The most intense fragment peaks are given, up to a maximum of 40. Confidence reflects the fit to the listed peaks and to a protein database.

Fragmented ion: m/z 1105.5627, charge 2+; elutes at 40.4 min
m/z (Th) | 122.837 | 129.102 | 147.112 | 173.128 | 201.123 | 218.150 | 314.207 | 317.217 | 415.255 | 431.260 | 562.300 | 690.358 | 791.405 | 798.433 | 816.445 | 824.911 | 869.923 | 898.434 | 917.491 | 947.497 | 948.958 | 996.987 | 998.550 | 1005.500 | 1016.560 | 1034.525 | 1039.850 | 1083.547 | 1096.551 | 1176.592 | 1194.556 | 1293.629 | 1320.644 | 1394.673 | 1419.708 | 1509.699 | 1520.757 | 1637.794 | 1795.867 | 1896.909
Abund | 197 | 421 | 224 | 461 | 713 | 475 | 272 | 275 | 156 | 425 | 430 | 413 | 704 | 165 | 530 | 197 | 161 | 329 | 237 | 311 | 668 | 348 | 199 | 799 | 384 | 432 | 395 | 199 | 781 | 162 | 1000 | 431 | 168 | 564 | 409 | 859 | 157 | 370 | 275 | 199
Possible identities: {"TVLTGTKDTVC[Carbamidomethyl]SGVTGAMNVAK": "almost certain"}
Modifications: carbamidomethylation on C11
Calculated mass: 2209.1083 Da
Error: +1.2 ppm
Intensity explained: 95%
Bonds covered: 19 of 21
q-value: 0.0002
From protein: Perilipin-4 (PLIN4, Q96Q06)
Species: Homo sapiens
Neutral mass: 2209.111 Da
Peak assignments: 129.10 y1-H2O, 147.11 y1, 173.13 a2, 201.12 b2, 218.15 y2, 314.21 b3, 317.22 y3, 415.26 b4, 431.26 y4, 562.30 y5, 690.36 y7, 791.41 y8, 798.43 b8-H2O, 816.45 b8, 824.91 b17²⁺, 869.92 y17²⁺, 898.43 y18²⁺, 917.49 b9, 947.50 y10, 948.96 y19²⁺, 996.99 b20²⁺, 998.55 b10-H2O, 1005.50 y20²⁺, 1016.56 b10, 1034.53 y11, 1096.55 precursor-H2O²⁺, 1176.59 b11, 1194.56 y12, 1293.63 y13, 1320.64 b13, 1394.67 y14, 1419.71 b14, 1509.70 y15, 1520.76 b15, 1637.79 y16, 1795.87 y18, 1896.91 y19

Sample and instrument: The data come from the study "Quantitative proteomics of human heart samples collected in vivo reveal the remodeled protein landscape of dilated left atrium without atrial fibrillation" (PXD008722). Organism: Homo sapiens. Sample conditions: material: right atrium biopsy; clinical group: mitral valve regurgitation; fraction: 12. The enzyme used for digestion was trypsin. Which instrument and fragmentation? Q Exactive and HCD.